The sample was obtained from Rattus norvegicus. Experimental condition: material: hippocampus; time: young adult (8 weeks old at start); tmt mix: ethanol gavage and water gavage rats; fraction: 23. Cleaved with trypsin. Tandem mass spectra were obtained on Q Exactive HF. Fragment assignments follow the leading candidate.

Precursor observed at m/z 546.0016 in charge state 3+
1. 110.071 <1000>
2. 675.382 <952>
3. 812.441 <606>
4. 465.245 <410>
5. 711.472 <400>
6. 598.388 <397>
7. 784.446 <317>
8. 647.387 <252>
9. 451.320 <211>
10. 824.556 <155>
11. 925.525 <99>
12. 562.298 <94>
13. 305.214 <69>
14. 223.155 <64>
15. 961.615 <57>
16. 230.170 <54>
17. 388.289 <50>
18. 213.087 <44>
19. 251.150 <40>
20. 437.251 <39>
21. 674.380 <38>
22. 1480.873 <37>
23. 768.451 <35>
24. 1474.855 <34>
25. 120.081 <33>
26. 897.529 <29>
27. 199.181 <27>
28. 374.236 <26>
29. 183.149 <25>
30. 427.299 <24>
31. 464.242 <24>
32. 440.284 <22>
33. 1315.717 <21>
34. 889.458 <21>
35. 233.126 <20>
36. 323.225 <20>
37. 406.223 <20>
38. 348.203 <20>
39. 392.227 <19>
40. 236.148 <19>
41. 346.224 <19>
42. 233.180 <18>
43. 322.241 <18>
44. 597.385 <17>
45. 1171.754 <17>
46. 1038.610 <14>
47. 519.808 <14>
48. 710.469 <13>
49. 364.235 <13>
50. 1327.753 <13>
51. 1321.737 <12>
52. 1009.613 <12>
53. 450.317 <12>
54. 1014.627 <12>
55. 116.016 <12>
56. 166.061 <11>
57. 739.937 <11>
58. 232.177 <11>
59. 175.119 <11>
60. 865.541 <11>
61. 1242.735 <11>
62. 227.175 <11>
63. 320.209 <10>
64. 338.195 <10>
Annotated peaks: 110.071 = imm. H, 120.081 = imm. F, 199.181 = int II-CO, 223.155 = int LH-CO, 227.175 = int II, 251.150 = int LH, 305.214 = tag ion, 348.203 = int PLH, 364.235 = int LHI, 437.251 = a1, 451.320 = y1, 465.245 = b1, 519.808 = b6(2+), 562.298 = b2, 598.388 = y2, 647.387 = a3, 675.382 = b3, 711.472 = y3, 784.446 = a4, 812.441 = b4, 824.556 = y4, 897.529 = a5, 925.525 = b5, 961.615 = y5, 1038.610 = b6, 1171.754 = y7
Proposed sequence: [+304.2071]-C[+57.0215]PLHIIFK[+304.2071]
Estimated confidence: 99%
Modifications: a TMTpro tag on the N-terminus, carbamidomethylation on C1 and a TMTpro tag on K8
Explained intensity: 87%
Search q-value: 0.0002
Protein: 6-phosphofructo-2-kinase/fructose-2,6-bisphosphatase 2 (Pfkfb2, Q9JJH5)
Protein's organism: Rattus norvegicus